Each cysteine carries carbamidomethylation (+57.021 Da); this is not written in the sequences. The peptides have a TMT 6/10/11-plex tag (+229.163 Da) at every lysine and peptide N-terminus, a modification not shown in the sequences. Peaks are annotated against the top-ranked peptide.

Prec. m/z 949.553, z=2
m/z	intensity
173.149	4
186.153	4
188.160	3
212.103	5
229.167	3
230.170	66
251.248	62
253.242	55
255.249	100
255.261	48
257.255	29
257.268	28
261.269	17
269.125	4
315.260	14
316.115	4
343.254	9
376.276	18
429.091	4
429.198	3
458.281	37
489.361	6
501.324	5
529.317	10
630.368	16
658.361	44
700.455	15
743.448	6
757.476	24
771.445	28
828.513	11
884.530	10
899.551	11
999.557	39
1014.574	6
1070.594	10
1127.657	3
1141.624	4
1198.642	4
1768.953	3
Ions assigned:
  376.276 y1
  489.361 y2
  700.455 y4
  757.476 y5
  828.513 y6
  899.551 y7
  1014.574 y8
  1127.657 y9
  343.254 b1
  458.281 b2
  529.317 b3
  658.361 b4
  771.445 b5
  884.530 b6
  999.557 b7
  1070.594 b8
  1141.624 b9
  1198.642 b10
  315.260 a1
  501.324 a3
  630.368 a4
  743.448 a5
  269.125 internal-GPN
  316.115 internal-DAE
  429.198 internal-DAEL
  230.170 whole tag
Call: IDAELLDAAGPNLK
Assignment confidence: 99%
Modifications: only the fixed ones
Formula: C79[13C]8H146N18[15N]2O26
Calculated mass: 1897.0926 Da
Bond coverage: 12 of 13
Organism: Cyprinodon variegatus

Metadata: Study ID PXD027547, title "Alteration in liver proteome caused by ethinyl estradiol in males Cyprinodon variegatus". The origin of the sample is Cyprinodon variegatus. enzyme=trypsin. Mass spectrometer used: LTQ Orbitrap Elite.